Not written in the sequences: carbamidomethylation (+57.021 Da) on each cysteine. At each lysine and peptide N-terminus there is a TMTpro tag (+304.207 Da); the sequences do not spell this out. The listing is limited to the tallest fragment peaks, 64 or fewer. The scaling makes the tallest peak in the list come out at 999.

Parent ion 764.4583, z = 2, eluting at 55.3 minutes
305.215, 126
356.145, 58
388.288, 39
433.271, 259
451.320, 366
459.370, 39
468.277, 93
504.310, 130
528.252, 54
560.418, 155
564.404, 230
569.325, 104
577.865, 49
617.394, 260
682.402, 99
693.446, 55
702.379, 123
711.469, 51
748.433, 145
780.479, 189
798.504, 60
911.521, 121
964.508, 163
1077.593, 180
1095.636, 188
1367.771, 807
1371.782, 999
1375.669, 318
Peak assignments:
- 305.215: whole tag
- 433.271: b1
- 451.320: y1
- 504.310: b2
- 564.404: y2
- 617.394: b3
- 693.446: y3
- 748.433: b4
- 780.479: y4
- 911.521: y5
- 964.508: b6
- 1077.593: b7
- 1095.636: y7
Top candidate: QALMSELK
How sure: 0.99
Also possible: none
Modifications: only the fixed ones; Chemical formula: C55[13C]14H120N12[15N]4O19S; Calculated mass: 1526.8987 Da; Precursor mass error: +2.2 ppm; Intensity explained: 44%; Bond coverage: 7 of 7; Measured neutral mass: 1526.902 Da; Order not fixed by the main ion series: none

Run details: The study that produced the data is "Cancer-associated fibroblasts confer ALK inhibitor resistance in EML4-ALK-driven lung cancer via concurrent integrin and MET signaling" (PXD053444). Sample species: Homo sapiens. Sample conditions: run type: fraction series; extract: whole proteome (no phospho-enrichment); tmt channels: vehicle (DMSO) or ALK inhibitor (AL1), monoculture or coculture with fibroblasts, 4 replicates each; fraction: 18. Proteolytic enzyme: trypsin. The mass spectrometer was Q Exactive.